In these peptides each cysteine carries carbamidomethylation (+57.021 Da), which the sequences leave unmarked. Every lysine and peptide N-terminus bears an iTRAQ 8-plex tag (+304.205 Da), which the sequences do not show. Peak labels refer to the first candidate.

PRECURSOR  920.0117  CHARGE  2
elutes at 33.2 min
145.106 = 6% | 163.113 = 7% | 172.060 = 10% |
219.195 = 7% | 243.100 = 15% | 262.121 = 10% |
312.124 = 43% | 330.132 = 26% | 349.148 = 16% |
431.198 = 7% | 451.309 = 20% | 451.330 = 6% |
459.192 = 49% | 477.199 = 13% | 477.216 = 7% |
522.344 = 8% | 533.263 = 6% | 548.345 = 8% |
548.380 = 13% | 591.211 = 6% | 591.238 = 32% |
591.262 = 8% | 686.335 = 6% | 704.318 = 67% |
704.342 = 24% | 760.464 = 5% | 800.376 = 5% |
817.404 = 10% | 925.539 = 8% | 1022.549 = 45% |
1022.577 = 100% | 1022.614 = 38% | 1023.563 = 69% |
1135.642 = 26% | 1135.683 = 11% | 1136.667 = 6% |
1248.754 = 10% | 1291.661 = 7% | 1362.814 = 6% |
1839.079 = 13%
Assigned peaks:
- 548.380: y2 +PK
- 1022.549: y6
- 760.464: b4
- 1291.661: b9
Candidates:
* AWVVGDPFDPK, high, 90%
Elemental formula: C73[13C]14H131N19[15N]2O22 | Precursor mass error: -5.4 ppm

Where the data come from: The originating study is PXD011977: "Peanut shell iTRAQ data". Species of origin: Arachis hypogaea. Conditions of this sample: run type: fraction series; material: shell; extract: high-pH reversed-phase peptide fraction; itraq channels: mixed treatment conditions. Enzyme used for proteolysis: trypsin. Instrument used: TripleTOF 5600.